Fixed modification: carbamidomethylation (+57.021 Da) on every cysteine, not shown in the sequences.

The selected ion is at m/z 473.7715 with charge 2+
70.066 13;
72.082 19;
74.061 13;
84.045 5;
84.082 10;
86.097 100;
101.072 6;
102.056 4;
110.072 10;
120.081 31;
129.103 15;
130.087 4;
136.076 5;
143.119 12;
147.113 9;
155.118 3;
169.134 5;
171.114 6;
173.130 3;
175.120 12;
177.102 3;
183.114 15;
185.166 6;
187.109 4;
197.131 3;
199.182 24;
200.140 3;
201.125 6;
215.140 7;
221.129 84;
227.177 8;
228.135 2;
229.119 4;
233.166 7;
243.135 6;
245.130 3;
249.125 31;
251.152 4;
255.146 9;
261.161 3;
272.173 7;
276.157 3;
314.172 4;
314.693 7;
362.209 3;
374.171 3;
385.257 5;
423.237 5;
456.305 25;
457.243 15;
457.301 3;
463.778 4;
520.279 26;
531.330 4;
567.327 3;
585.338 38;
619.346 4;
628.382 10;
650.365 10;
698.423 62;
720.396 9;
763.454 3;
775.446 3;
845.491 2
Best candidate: TFLEALPR (confidence 99%)
Molecular formula: C44H71N11O12
Calculated monoisotopic mass: 945.5284 Da
Intensity explained: 58%
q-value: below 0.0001
Taxon: Homo sapiens
Stretches of unproven order: E4-A5
Labelled peaks: immonium P 70.066, a1+ 74.061, immonium E-H2O 84.045, immonium L/I 86.097, immonium E 102.056, immonium F 120.081, y1+ 175.120, internal LE-CO 215.140, a2+ 221.129, internal FL-CO 233.166, internal LE 243.135, b2+ 249.125, y2-NH3+ 255.146, internal FL 261.161, y2+ 272.173, internal LEA 314.172, b3+ 362.209, y3+ 385.257, y5-H2O+ 567.327, y5+ 585.338, y6+ 698.423, y7+ 845.491

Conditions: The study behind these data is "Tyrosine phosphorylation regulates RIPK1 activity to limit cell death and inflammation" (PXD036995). The sample was taken from Homo sapiens. The study asks how tyrosine phosphorylation of RIPK1 regulates TNF-induced cell death and inflammation. For the proteomics part, Flag-tagged human RIPK1 was overexpressed in HEK293T cells and immunoprecipitated to identify associated proteins, including candidate kinases, by LC-MS/MS of excised gel bands. Experimental condition: strain: HEK293T; material: cells; genotype: overexpression of Flag-tagged human RIPK1; treatment: anti-Flag pull-down of Flag-RIPK1; extract: anti-Flag immunoprecipitate, in-gel tryptic digest. The peptides result from digestion with trypsin. The instrument was Orbitrap Fusion, and the fragmentation method was HCD.